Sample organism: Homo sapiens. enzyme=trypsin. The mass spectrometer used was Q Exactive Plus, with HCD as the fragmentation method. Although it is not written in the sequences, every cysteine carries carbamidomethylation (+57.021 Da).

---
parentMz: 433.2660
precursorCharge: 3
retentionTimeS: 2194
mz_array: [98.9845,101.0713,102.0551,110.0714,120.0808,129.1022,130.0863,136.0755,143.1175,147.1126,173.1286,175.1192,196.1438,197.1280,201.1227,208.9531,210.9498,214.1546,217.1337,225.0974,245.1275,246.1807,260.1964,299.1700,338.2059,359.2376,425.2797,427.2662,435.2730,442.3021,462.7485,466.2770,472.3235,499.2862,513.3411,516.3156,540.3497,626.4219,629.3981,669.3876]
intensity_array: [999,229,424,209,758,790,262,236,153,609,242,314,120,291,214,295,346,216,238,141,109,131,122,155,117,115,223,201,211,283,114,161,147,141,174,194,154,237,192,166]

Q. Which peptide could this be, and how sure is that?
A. KIQGLELQQIK - 0.99

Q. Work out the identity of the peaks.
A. 147.1126: y1 | 260.1964: y2 | 516.3156: y4 | 629.3981: y5 | 427.2662: b4 | 540.3497: b5 | 669.3876: b6 | 129.1022: y1-H2O | 130.0863: y1-NH3 | 499.2862: y4-NH3 | 101.0713: immonium Q | 102.0551: immonium E

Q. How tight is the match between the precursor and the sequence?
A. The theoretical m/z is 433.2661, which gives an error of -0.3 ppm.

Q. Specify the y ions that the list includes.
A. y1, y2, y4 and y5.